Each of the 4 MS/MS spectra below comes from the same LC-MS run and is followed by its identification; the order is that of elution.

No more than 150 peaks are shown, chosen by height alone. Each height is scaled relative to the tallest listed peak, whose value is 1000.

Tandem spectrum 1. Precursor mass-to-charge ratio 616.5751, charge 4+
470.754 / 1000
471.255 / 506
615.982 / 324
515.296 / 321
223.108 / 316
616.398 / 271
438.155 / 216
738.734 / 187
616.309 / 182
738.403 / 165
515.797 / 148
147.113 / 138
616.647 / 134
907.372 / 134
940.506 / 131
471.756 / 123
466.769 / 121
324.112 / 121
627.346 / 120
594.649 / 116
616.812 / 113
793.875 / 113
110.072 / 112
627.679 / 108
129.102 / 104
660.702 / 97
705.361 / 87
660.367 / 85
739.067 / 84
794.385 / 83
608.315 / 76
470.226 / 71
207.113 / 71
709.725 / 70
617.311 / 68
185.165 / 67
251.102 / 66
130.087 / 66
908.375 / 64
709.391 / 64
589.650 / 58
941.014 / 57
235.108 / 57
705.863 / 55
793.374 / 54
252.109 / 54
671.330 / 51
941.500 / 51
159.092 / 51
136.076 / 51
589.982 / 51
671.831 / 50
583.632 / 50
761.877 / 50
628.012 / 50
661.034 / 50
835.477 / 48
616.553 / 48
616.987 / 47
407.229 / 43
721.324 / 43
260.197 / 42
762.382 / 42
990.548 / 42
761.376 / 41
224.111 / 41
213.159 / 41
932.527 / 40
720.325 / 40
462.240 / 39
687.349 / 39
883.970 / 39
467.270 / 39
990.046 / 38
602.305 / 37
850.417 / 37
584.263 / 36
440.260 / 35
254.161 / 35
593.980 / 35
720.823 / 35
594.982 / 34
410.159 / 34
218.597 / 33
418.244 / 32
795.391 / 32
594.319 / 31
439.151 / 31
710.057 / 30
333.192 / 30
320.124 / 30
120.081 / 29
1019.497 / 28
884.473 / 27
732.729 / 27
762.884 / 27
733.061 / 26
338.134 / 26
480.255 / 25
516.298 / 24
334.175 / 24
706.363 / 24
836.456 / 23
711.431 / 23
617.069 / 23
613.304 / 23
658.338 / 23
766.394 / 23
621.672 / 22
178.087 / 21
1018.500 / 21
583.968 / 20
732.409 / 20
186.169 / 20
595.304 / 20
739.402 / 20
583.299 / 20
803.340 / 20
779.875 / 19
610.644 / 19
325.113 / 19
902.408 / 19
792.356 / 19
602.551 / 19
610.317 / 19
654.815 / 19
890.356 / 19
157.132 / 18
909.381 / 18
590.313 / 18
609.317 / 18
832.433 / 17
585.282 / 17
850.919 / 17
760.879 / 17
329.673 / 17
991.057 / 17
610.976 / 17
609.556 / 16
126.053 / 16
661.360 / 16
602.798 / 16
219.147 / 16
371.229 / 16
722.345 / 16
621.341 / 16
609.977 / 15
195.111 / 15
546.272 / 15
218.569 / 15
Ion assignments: 147.113 -> y1, 711.431 -> y6, 883.970 -> y17^2, 589.650 -> y17^3, 940.506 -> y18^2, 627.346 -> y18^3, 990.046 -> y19^2, 660.367 -> y19^3, 709.391 -> y20^3, 738.403 -> y21^3, 251.102 -> b2, 338.134 -> b3, 129.102 -> y1-H2O, 130.087 -> y1-NH3, 320.124 -> b3-H2O, 654.815 -> b12-H2O^2, 223.108 -> a2, 334.175 -> int SFV, 110.072 -> imm(H), 120.081 -> imm(F), 136.076 -> imm(Y), 224.111 -> a2+i, 589.982 -> y17^3+i, 590.313 -> y17^3+2i, 627.679 -> y18^3+i, 628.012 -> y18^3+2i, 660.702 -> y19^3+i, 661.034 -> y19^3+2i, 709.725 -> y20^3+i, 710.057 -> y20^3+2i, 738.734 -> y21^3+i, 739.067 -> y21^3+2i, 739.402 -> y21^3+3i, 884.473 -> y17^2+i, 941.014 -> y18^2+i, 990.548 -> y19^2+i, 991.057 -> y19^2+2i
Ranking:
  SYSFVLTNRGNSAGGLQHRVTAK (confidence 90%)
Theoretical neutral mass: 2462.2779 Da; Precursor error: -2.7 ppm; Neutral mass: 2462.271 Da; Stretches of unproven order: S1-Y2, T7-Q17, H18-A22

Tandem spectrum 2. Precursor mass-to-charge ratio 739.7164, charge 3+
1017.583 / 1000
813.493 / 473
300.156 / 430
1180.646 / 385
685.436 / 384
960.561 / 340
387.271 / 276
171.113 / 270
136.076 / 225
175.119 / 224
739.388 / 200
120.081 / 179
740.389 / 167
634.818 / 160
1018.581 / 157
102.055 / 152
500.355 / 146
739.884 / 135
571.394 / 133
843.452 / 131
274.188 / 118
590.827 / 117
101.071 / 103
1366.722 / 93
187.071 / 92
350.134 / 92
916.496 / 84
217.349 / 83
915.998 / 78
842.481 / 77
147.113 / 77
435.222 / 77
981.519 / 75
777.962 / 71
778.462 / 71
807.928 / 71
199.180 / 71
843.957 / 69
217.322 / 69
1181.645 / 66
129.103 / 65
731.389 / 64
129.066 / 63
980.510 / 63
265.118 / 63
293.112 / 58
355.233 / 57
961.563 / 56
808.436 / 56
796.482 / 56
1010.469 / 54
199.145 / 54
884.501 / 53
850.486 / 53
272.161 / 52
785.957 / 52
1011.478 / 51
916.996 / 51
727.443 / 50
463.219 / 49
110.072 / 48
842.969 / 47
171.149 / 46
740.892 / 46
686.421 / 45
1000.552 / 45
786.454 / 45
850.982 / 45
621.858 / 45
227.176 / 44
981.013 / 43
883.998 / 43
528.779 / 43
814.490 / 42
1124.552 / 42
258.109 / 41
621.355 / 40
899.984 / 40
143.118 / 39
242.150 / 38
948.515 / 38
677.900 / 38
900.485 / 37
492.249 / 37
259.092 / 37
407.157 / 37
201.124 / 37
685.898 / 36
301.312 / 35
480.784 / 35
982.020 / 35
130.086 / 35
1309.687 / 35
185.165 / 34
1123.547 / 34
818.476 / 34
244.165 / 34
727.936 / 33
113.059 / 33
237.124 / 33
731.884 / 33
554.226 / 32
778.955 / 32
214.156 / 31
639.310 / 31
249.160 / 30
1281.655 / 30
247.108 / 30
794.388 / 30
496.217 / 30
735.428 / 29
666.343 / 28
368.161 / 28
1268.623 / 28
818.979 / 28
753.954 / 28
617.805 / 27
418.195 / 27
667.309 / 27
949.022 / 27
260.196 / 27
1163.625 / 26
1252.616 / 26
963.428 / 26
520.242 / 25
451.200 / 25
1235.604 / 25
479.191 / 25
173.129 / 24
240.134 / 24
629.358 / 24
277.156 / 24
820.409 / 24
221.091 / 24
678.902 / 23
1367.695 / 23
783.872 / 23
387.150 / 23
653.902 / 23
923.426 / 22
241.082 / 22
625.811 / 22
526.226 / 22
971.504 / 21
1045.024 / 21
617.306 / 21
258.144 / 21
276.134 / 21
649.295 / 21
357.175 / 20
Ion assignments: 147.113 -> y1, 260.196 -> y2, 621.355 -> y11^2, 677.900 -> y12^2, 727.443 -> y13^2, 777.962 -> y14^2, 842.481 -> y15^2, 915.998 -> y16^2, 980.510 -> y17^2, 1045.024 -> y18^2, 129.066 -> b2, 258.109 -> b3, 387.150 -> b4, 129.103 -> y1-H2O, 130.086 -> y1-NH3, 883.998 -> y16-CH4SO^2, 948.515 -> y17-CH4SO^2, 971.504 -> y17-H2O^2, 101.071 -> a2, 102.055 -> imm(E), 621.858 -> y11^2+i, 778.462 -> y14^2+i, 884.501 -> y16-CH4SO^2+i, 916.496 -> y16^2+i, 916.996 -> y16^2+2i, 949.022 -> y17-CH4SO^2+i, 981.013 -> y17^2+i, 981.519 -> y17^2+2i, 982.020 -> y17^2+3i
Ranking:
  GAEEM(+15.99)ETVIPVDVMRRAGIK (confidence 90%)
Theoretical neutral mass: 2216.1293 Da; Precursor error: -0.9 ppm; Neutral mass: 2216.127 Da; Stretches of unproven order: G1-A2, P10-G18
Likely also present: LGEYGFQNAILVR, charge 2, m/z 740.40; its peaks: 171.113 -> b2, 175.119 -> y1, 274.188 -> y2, 300.156 -> b3, 387.271 -> y3, 463.219 -> b4, 500.355 -> y4, 520.242 -> b5, 571.394 -> y5, 667.309 -> b6, 685.436 -> y6, 813.493 -> y7, 960.561 -> y8, 1017.583 -> y9, 1180.646 -> y10, 1309.687 -> y11

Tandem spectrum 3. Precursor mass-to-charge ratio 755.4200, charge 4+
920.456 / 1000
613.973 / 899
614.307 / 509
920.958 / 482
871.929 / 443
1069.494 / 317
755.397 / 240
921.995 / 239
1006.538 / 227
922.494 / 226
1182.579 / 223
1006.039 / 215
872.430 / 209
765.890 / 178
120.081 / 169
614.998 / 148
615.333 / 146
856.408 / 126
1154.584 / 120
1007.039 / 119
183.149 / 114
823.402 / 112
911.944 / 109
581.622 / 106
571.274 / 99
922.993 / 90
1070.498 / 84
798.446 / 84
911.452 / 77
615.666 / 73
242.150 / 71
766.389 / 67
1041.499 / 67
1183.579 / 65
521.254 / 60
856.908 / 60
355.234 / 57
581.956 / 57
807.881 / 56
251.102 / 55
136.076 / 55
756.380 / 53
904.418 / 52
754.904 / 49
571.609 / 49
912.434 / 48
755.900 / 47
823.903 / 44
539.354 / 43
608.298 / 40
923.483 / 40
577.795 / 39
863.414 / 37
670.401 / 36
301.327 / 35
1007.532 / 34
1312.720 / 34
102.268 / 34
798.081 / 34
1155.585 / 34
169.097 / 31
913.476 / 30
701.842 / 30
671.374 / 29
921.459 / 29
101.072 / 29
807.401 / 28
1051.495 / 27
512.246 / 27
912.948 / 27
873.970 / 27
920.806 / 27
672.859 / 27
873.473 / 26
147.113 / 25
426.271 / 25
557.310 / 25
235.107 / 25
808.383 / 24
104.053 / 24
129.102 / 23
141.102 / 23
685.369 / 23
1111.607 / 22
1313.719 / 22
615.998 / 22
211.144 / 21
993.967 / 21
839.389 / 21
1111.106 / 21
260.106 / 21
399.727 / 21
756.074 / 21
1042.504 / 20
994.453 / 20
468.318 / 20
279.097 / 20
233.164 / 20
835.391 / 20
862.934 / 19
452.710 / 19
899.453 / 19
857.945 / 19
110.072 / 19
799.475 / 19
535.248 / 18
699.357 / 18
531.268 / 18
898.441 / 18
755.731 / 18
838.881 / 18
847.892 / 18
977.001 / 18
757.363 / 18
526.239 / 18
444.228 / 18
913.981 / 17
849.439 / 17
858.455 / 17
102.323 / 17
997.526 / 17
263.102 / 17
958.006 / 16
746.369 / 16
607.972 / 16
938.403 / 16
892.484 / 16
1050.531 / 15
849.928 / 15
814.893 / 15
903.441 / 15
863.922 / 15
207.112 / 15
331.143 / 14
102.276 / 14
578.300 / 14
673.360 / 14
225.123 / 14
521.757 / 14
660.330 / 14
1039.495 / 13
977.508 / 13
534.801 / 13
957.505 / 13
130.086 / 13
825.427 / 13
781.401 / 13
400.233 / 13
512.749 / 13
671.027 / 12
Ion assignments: 147.113 -> y1, 1312.720 -> y12, 873.473 -> y16^2, 921.995 -> y17^2, 614.998 -> y17^3, 957.505 -> y18^2, 1006.039 -> y19^2, 671.027 -> y19^3, 1111.106 -> y21^2, 242.150 -> b2, 355.234 -> b3, 468.318 -> b4, 539.354 -> b5, 670.401 -> b6, 798.446 -> b7, 129.102 -> y1-H2O, 130.086 -> y1-NH3, 913.476 -> y17-NH3^2, 997.526 -> y19-NH3^2, 225.123 -> b2-NH3, 101.072 -> imm(Q), 104.053 -> imm(M), 110.072 -> imm(H), 615.333 -> y17^3+i, 615.666 -> y17^3+2i, 615.998 -> y17^3+3i, 873.970 -> y16^2+i, 913.981 -> y17-NH3^2+i, 922.494 -> y17^2+i, 922.993 -> y17^2+2i, 958.006 -> y18^2+i, 1006.538 -> y19^2+i, 1007.039 -> y19^2+2i, 1007.532 -> y19^2+3i, 1111.607 -> y21^2+i, 1313.719 -> y12+i
Ranking:
  IQLIAMQPIPAPPAQHPVLADRVAETNK (confidence 90%)
Theoretical neutral mass: 3017.6484 Da; Precursor error: +0.8 ppm; Neutral mass: 3017.651 Da; Stretches of unproven order: I1-Q2, P8-I9, P13-H16, P17-N27

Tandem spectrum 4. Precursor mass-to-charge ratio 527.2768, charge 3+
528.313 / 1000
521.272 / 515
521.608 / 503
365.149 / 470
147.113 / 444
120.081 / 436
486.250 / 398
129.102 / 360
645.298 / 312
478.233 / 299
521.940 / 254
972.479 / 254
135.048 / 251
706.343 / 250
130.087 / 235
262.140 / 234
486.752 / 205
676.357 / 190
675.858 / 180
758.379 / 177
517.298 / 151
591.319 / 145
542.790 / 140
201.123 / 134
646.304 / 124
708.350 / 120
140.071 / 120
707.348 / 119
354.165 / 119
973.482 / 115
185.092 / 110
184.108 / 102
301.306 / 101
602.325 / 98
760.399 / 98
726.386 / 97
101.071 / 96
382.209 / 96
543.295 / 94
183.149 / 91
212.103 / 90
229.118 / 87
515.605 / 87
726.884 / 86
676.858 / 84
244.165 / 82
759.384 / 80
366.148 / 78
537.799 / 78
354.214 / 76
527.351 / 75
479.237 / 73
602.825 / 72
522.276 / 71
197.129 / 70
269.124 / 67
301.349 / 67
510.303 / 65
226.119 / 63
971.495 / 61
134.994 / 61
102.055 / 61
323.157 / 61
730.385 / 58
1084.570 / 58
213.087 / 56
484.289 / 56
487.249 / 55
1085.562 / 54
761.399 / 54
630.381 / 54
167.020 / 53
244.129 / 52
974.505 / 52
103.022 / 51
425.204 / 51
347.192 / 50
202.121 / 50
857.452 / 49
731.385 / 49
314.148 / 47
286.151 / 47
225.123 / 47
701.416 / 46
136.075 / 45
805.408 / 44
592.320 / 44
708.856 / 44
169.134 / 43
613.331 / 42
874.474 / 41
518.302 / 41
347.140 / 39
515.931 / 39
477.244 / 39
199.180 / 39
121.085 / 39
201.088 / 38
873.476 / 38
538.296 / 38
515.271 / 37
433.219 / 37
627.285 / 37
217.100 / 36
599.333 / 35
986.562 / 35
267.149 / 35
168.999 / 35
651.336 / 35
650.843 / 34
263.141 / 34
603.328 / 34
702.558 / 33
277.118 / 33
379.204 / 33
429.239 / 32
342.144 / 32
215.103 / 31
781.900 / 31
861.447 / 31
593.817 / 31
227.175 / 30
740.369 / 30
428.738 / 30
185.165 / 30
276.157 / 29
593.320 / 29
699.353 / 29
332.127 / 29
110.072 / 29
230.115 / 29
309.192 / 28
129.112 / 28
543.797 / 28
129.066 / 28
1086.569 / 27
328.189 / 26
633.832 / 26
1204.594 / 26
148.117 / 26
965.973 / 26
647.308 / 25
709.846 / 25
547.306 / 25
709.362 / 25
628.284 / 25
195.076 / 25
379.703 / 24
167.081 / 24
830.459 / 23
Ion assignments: 147.113 -> y1, 262.140 -> y2, 365.149 -> y3, 478.233 -> y4, 591.319 -> y5, 706.343 -> y6, 805.408 -> y7, 537.799 -> y9^2, 602.325 -> y10^2, 675.858 -> y11^2, 726.386 -> y12^2, 230.115 -> b2, 874.474 -> b7, 129.102 -> y1-H2O, 130.087 -> y1-NH3, 244.129 -> y2-H2O, 347.140 -> y3-H2O, 593.817 -> y10-NH3^2, 212.103 -> b2-H2O, 213.087 -> b2-NH3, 645.298 -> b5-NH3, 323.157 -> b5-NH3^2, 758.379 -> b6-NH3, 379.204 -> b6-H2O^2, 857.452 -> b7-NH3, 428.738 -> b7-H2O^2, 971.495 -> b8-H2O, 972.479 -> b8-NH3, 486.250 -> b8-H2O^2, 1084.570 -> b9-H2O, 542.790 -> b9-H2O^2, 599.333 -> b10-H2O^2, 650.843 -> b11-H2O^2, 651.336 -> b11-NH3^2, 708.350 -> b12-H2O^2, 101.071 -> a1, 202.121 -> a2, 521.272 -> parent-H2O^3, 199.180 -> int II-CO, 201.123 -> int DI-CO, 215.103 -> int VD, 217.100 -> int IC, 227.175 -> int II, 229.118 -> int DI, 277.118 -> int FE, 286.151 -> int ER, 328.189 -> int LVD, 332.127 -> int ICD, 433.219 -> int FER, 484.289 -> int RLVD, 102.055 -> imm(E), 120.081 -> imm(F), 129.112 -> imm(R), 121.085 -> imm(F)+i, 148.117 -> y1+i, 263.141 -> y2+i, 379.703 -> b6-H2O^2+i, 429.239 -> b7-H2O^2+i, 479.237 -> y4+i, 486.752 -> b8-H2O^2+i, 487.249 -> b8-H2O^2+2i, 521.608 -> parent-H2O^3+i, 521.940 -> parent-H2O^3+2i, 522.276 -> parent-H2O^3+3i, 538.296 -> y9^2+i, 543.295 -> b9-H2O^2+i, 543.797 -> b9-H2O^2+2i, 592.320 -> y5+i, 593.320 -> y5+2i, 602.825 -> y10^2+i, 603.328 -> y10^2+2i, 646.304 -> b5-NH3+i, 647.308 -> b5-NH3+2i, 676.357 -> y11^2+i, 676.858 -> y11^2+2i, 707.348 -> y6+i, 708.856 -> b12-H2O^2+i, 709.362 -> b12-H2O^2+2i, 726.884 -> y12^2+i, 759.384 -> b6-NH3+i, 973.482 -> b8-NH3+i
Ranking:
  QTFERLVDIICDK (confidence 99%)
Theoretical neutral mass: 1578.8076 Da; Precursor error: +0.6 ppm; Neutral mass: 1578.809 Da; Stretches of unproven order: R5-L6

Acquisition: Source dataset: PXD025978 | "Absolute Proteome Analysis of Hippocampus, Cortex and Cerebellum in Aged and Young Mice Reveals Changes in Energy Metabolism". Organism: Mus musculus. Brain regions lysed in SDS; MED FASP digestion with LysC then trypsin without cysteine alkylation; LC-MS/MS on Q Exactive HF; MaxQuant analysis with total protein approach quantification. Recorded for this sample: strain: C57BL/10J; extract: SDS lysate, MED FASP LysC and trypsin digest. Protease: trypsin. MS/MS on Q Exactive HF, fragmentation by HCD.